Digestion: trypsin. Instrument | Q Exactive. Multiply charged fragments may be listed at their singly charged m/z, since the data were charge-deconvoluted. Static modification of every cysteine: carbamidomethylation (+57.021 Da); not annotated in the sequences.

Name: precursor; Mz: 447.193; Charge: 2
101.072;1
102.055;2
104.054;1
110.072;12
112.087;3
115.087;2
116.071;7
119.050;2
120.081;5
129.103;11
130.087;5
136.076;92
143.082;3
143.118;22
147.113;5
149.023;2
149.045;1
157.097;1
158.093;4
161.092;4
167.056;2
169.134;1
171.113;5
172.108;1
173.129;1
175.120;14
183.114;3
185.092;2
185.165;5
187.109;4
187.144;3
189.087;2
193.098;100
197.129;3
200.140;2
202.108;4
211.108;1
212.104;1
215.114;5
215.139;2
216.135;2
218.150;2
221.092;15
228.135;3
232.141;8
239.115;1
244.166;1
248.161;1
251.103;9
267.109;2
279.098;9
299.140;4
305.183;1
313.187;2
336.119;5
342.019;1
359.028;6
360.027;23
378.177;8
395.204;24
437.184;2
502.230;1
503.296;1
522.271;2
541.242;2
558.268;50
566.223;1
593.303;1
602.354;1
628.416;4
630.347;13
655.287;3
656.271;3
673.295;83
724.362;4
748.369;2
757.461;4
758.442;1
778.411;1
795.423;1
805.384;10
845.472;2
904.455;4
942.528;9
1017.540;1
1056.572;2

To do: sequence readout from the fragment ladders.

From precursor m/z 447.193 and charge 2+, the neutral mass comes to 892.371 Da.

y series, reading in from the C-terminus, initial value water plus a proton (19.018):
y1 175.120: +156.102 = R
y2 232.141: +57.021 = G
y3 395.204: +163.063 = Y
y4 558.268: +163.064 = Y
y5 673.295: +115.027 = D
Gap from the last y ion to MH+: 220.08 = a gap that fits G + Y (order open)

Start at 1.007 (a proton) and follow the b series from the N-terminus:
b2 221.092: +220.085 = a gap that fits G + Y (order open)
b3 336.119: +115.027 = D

These steps get as far as [220.085]DYYGR, leaving the gaps open.

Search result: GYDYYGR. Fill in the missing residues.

Gap 220.085 -> GY (220.085)
Calculated mass 892.372 Da; observed 892.371 Da.

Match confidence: 98%
Marked peaks: 112.087 = imm R-NH3 | 136.076 = imm Y | 158.093 = y1-NH3 | 175.120 = y1 | 193.098 = a2 | 215.114 = y2-NH3 | 221.092 = b2 | 232.141 = y2 | 251.103 = int YD-CO | 279.098 = int YD | 336.119 = b3 | 378.177 = y3-NH3 | 395.204 = y3 | 541.242 = y4-NH3 | 558.268 = y4 | 655.287 = y5-H2O | 656.271 = y5-NH3 | 673.295 = y5